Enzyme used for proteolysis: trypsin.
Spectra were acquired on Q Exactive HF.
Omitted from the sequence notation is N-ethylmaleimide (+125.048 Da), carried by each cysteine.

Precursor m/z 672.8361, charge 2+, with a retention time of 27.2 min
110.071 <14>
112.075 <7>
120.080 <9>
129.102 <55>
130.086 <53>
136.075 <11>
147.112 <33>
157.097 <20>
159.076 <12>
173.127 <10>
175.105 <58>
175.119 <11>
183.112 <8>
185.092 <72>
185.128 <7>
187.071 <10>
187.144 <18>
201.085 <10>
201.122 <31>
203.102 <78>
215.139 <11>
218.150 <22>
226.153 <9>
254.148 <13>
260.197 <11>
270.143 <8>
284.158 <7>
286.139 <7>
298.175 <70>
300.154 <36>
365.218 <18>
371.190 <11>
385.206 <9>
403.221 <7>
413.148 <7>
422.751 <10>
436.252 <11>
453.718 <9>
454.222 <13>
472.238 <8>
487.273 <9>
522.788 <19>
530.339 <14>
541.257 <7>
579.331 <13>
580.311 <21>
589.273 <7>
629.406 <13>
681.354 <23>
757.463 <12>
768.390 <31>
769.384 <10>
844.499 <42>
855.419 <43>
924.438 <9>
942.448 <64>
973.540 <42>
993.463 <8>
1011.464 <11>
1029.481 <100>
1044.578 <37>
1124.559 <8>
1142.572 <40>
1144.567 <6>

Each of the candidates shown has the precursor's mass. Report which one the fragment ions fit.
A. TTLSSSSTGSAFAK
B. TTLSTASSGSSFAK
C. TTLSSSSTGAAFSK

Final answer: A, TTLSSSSTGSAFAK. Per candidate, the matched b and y ions number 13 for A, 8 for B and 10 for C.

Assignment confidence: 0.99
Marked peaks:
1029.481 y11
203.102 b2
185.092 b2-H2O
298.175 b3-H2O
942.448 y10
175.105 a2
129.102 y1-H2O
130.086 y1-NH3
855.419 y9
1142.572 y12
147.112 y1
201.122 y2-NH3
768.390 y8
681.354 y7
218.150 y2
580.311 y6
187.144 internal TL-CO
365.218 y3
159.076 internal TG
436.252 y4
1011.464 y11-H2O
215.139 internal TL
385.206 b4-H2O
120.080 immonium F
924.438 y10-H2O
472.238 b5-H2O
1124.559 y12-H2O
403.221 b4
Probable second peptide in the scan: ADIAESQVNKLR (2+, m/z 672.37): y1 175.119, b2 187.071, b3 300.154, b4 371.190, y4 530.339, y5 629.406, y6 757.463, y7 844.499, y8 973.540, y9 1044.578